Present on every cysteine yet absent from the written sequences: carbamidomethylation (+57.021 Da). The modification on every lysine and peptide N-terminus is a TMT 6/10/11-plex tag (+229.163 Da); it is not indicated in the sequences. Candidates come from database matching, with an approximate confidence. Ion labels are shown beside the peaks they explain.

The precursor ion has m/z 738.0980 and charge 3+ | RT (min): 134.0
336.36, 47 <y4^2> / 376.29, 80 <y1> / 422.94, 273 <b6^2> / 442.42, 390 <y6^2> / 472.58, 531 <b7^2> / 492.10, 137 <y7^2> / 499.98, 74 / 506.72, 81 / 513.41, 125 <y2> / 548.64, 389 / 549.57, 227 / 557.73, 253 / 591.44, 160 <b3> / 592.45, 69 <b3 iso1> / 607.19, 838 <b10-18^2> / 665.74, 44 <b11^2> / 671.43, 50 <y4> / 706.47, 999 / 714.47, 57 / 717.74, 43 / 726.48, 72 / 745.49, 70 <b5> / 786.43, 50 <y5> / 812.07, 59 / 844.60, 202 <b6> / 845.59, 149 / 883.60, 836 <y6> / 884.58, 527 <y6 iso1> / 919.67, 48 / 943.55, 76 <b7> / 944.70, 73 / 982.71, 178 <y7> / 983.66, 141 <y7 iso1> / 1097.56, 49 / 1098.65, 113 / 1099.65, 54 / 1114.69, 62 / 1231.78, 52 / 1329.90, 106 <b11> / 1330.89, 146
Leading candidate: VYVPGVVSTVVPDSAHK (confidence 0.99)
Molecular formula: C96[13C]8H168N22[15N]2O28
Calculated mass: 2211.2669 Da
Mass error: +2.4 ppm
Explained intensity: 62%
Source protein: Splicing factor U2AF 65 kDa subunit (U2AF2, P26368)
Observed mass: 2211.272 Da
Order not shown by the fragments: V1-V3, P4-G5, S8-V10, S14-A15

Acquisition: The sample derives from Homo sapiens. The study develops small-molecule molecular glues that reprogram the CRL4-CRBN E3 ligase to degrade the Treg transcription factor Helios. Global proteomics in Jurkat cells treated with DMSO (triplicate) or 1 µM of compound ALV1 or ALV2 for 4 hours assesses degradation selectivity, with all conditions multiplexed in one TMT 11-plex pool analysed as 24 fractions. Experimental condition: run type: fraction series; strain: Jurkat; material: cells; health: T-cell acute lymphoblastic leukemia cell line; time: 4 hours; tmt channels: vehicle (DMSO) x3, ALV1 1 µM, ALV2 1 µM; fraction: 12. Digestion of the proteins employed trypsin. The peptide ions were fragmented by CID; the mass spectrometer was Orbitrap Fusion Lumos. Fragments were measured at unit resolution, so match them within 0.5 m/z.